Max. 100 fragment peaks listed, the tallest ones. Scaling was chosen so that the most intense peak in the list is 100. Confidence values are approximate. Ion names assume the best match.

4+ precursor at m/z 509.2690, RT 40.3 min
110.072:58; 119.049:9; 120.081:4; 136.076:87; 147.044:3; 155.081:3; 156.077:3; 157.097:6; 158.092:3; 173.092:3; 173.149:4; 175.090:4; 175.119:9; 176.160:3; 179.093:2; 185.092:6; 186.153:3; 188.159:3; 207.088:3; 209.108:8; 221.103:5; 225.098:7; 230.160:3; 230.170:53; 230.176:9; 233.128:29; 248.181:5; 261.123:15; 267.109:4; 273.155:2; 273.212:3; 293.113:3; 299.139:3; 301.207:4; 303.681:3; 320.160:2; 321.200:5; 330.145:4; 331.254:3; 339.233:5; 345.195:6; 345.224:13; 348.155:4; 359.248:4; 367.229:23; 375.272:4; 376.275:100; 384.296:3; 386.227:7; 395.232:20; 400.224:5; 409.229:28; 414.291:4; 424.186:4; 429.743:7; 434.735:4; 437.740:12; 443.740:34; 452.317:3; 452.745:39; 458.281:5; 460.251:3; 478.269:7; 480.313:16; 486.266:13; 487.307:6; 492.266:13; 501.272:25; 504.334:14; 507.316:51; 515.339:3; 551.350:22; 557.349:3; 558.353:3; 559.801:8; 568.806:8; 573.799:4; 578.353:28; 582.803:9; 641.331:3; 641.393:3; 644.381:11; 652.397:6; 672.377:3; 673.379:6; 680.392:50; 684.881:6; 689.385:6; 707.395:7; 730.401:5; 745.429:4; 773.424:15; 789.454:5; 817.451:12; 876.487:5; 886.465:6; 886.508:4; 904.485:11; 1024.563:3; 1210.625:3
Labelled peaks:
110.072: immonium H
136.076: immonium Y
157.097: internal SP-28
185.092: internal SP
207.088: internal HS-18
225.098: internal HS
230.170: whole tag
233.128: internal PY-28
261.123: internal PY
267.109: internal EH
273.155: b5^3
293.113: internal YE
330.145: internal SPY-18
339.233: a1
345.195: y4-18^2
348.155: internal SPY
359.248: y1-17
367.229: b1
376.275: y1
400.224: b5-18^2
409.229: b5^2
424.186: internal PYY
443.740: b6-18^2
452.317: a2
452.745: b6^2
480.313: b2
492.266: b7-18^2
501.272: b7^2
507.316: y2
551.350: b3
573.799: b8-18^2
578.353: y3
582.803: b8^2
652.397: a4
680.392: b4
689.385: y4-18
707.395: y4
789.454: a5
817.451: b5
876.487: a6
886.465: b6-18
904.485: b6
Possible peptides: {"[+229.1629]-HLAEHSPYYEAMK[+229.1629]": "99%"}
Modifications: a TMT 6/10/11-plex tag on the N-terminus and a TMT 6/10/11-plex tag on K13
Precursor error: +1.1 ppm
Backbone bonds with an ion: 12 of 12
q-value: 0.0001
From protein: Heat shock protein 75 kDa, mitochondrial (TRAP1, Q12931)
Location: 506-518
Observed mass: 2033.047 Da

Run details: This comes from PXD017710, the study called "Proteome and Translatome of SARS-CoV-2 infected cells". Sample origin: Homo sapiens. Experimental condition: run type: fraction series; material: cells; fraction: 3. Protease: trypsin. Acquisition: HCD on Q Exactive HF.